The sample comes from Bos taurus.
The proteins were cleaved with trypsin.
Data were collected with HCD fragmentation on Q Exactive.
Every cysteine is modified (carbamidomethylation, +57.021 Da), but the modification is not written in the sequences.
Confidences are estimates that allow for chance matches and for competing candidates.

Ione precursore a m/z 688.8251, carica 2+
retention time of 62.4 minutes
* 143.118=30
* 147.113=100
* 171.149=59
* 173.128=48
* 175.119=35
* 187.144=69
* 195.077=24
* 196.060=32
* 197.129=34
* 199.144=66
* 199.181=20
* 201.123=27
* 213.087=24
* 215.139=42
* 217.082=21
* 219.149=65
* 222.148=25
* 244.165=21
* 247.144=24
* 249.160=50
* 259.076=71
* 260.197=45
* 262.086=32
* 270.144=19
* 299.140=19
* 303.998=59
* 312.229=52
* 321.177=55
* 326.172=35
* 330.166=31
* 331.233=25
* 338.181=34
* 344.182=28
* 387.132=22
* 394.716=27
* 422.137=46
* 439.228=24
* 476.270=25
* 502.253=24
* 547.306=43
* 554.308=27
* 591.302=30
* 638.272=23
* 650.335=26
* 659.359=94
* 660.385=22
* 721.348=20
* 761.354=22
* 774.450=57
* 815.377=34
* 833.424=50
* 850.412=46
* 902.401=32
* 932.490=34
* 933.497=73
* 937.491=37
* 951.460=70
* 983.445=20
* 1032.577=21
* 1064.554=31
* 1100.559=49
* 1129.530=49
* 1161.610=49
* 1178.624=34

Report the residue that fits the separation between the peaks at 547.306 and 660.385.
Delta = 113.079; match: leucine or isoleucine (L/I) (residue mass 113.084).

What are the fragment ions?
147.113 → y1 +K
260.197 → y2 +L
476.270 → y4 +TD
547.306 → y5 +A
660.385 → y6 +I
937.491 → y8 +YN
1100.559 → y9 +Y
213.087 → b2-CH4SO
259.076 → b2-H2O
422.137 → b3-H2O

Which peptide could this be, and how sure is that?
1. EM(+15.99)YYNIATDLK, probability 0.99